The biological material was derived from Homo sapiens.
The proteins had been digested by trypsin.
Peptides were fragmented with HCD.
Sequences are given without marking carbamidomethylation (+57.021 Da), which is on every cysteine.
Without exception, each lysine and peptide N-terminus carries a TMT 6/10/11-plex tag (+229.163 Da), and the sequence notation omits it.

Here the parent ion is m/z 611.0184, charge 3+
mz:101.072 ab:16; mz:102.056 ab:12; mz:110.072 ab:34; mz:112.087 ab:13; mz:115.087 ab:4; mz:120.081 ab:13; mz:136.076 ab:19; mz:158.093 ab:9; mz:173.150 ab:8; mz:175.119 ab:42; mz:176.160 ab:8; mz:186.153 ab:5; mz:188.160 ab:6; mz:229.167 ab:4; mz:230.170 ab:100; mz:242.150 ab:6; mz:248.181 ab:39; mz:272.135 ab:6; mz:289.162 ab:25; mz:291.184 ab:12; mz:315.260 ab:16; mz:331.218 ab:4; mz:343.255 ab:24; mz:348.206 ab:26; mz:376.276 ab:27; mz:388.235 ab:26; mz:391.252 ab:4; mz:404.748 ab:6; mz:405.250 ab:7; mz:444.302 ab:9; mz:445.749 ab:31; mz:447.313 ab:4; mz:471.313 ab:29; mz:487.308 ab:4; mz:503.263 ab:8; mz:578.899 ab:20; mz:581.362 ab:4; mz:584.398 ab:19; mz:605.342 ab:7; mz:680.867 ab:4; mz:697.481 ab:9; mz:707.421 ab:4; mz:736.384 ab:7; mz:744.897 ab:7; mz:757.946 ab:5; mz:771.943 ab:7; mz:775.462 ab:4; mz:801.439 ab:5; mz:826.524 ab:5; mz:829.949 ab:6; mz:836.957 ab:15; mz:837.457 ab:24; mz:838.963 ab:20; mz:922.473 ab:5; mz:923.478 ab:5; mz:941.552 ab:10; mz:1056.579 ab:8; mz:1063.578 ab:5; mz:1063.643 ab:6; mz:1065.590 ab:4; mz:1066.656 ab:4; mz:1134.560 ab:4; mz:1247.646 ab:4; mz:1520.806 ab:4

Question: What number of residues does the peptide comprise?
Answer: The peptide is 11 residues long.

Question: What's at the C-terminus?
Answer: It is arginine (R).

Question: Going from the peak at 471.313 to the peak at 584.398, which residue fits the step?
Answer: It works out to 113.085, which fits leucine or isoleucine (L/I) (residue mass 113.084).

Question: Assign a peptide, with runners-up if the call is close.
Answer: LQLLEDDKENR, 99%

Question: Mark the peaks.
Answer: {"101.072": "imm(Q)", "102.056": "imm(E)", "112.087": "imm(R-17)", "158.093": "y1-17", "175.119": "y1", "230.170": "intact tag", "272.135": "y2-17", "289.162": "y2", "315.260": "a1", "343.255": "b1", "388.235": "y4^2", "445.749": "y5^2", "471.313": "b2", "503.263": "y6^2", "584.398": "b3", "605.342": "p-17^3", "680.867": "y9^2", "697.481": "b4", "707.421": "b8^2", "736.384": "y10-17^2", "744.897": "y10^2", "771.943": "b9^2", "775.462": "y4", "826.524": "b5", "941.552": "b6", "1056.579": "b7", "1134.560": "y7", "1247.646": "y8"}